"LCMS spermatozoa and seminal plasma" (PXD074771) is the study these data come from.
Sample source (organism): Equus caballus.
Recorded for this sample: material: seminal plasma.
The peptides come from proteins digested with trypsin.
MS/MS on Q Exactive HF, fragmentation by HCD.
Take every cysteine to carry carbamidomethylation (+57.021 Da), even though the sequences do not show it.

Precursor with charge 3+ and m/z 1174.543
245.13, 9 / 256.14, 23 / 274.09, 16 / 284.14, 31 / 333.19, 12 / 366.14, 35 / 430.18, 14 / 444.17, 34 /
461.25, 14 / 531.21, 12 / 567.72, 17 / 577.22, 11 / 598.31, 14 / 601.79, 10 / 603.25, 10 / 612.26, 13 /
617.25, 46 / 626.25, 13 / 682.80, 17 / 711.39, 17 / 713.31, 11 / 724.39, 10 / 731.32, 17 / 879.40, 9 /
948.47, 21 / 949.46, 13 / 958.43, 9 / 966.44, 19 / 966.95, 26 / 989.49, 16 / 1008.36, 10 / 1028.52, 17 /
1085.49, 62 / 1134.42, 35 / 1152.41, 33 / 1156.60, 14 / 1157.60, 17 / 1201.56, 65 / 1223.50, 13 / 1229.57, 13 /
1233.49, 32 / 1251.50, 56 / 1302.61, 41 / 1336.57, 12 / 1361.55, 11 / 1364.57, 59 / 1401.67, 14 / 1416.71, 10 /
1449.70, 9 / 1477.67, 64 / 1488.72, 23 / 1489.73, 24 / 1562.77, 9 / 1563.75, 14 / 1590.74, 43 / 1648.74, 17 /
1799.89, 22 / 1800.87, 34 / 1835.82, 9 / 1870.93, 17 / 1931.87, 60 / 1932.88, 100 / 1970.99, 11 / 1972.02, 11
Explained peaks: int PW-28 (256.14), int PW (284.14), y2 (333.19), b3 (430.18), int PWC (444.17), y4 (461.25), b10-18(2+) (567.72), y5 (598.31), b11-18(2+) (617.25), b11(2+) (626.25), b12(2+) (682.80), y6 (711.39), int PWCSVT (731.32), y16(2+) (966.44), y16(2+) iso1 (966.95), y8 (989.49), b8 (1008.36), b10-18 (1134.42), b10 (1152.41), y10 (1201.56), a11 (1223.50), b11-18 (1233.49), b11 (1251.50), y11 (1302.61), b12 (1364.57), y12 (1401.67), b13 (1477.67), y13 (1488.72), y13 iso1 (1489.73), b14 (1590.74), y14 (1648.74), y16 (1931.87), y16 iso1 (1932.88)
Candidate sequences:
1. T(+27.99)YHTCTTDGSVLLIPWCSVTPDYDLHGAWK (prob. 45%)
2. (+27.99)-TYHTCTTDGSVLLIPWCSVTPDYDLHGAWK (prob. 20%)
These differ only in where the modification sits.
Precursor neutral mass: 3520.607 Da